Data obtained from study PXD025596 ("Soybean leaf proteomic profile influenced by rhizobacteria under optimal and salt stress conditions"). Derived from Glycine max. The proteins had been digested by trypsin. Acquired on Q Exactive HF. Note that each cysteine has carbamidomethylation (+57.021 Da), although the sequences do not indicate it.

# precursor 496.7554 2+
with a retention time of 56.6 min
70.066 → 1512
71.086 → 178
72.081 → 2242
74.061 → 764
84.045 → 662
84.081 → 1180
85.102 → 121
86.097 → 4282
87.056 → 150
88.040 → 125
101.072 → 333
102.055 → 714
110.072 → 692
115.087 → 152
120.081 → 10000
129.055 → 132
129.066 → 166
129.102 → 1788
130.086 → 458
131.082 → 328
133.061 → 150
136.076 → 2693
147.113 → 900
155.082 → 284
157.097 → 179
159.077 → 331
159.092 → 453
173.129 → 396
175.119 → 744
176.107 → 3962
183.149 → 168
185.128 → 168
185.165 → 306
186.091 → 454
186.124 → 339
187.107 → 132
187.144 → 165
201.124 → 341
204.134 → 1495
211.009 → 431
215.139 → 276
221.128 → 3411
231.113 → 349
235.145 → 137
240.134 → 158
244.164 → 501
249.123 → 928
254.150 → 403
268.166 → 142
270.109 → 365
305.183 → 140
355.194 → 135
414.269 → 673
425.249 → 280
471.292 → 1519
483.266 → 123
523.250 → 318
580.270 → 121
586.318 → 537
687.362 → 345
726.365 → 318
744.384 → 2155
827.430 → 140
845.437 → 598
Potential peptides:
#1 FTGTDGPLGK [0.99]
PTMs: none
Molecular formula: C44H69N11O15
Error: -1.2 ppm
Explained intensity: 65%
Backbone bonds with an ion: 8 of 9
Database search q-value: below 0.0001
Ion assignments: 147.113 y1, 204.134 y2, 414.269 y4, 471.292 y5, 586.318 y6, 687.362 y7, 744.384 y8, 845.437 y9, 249.123 b2, 129.102 y1-H2O, 130.086 y1-NH3, 186.124 y2-H2O, 187.107 y2-NH3, 827.430 y9-H2O, 231.113 b2-H2O, 221.128 a2, 131.082 int TG-CO, 155.082 int GP, 159.077 int TG, 268.166 int GPL, 270.109 int DGP, 70.066 P immonium, 74.061 T immonium, 84.081 K-NH3 immonium, 86.097 L/I immonium, 88.040 D immonium, 120.081 F immonium